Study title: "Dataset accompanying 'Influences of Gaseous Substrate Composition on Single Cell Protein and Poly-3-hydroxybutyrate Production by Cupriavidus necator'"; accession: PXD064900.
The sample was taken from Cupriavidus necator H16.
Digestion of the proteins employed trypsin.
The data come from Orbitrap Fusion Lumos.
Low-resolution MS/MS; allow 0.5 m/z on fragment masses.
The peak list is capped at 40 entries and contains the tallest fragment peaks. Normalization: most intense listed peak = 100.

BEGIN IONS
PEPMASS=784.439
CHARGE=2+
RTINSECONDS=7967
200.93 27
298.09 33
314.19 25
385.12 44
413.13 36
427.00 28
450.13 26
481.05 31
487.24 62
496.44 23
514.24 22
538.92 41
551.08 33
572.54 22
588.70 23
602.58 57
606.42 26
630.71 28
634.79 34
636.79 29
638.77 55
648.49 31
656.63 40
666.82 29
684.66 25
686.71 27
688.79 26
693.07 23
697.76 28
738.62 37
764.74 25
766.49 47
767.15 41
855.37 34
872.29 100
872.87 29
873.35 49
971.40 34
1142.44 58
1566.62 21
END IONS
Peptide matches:
1. EALLAVVGSVDELPR: firm
Calculated mass: 1566.8617 Da | Intensity explained: 22% | Cleavages seen: 7 of 14
Fragment ions:
b(2): 200.93
b(3): 314.19
y(3): 385.12
b(4): 427.00
y(4): 514.24
y(13)²⁺: 684.66
y(8): 872.29
y(9): 971.40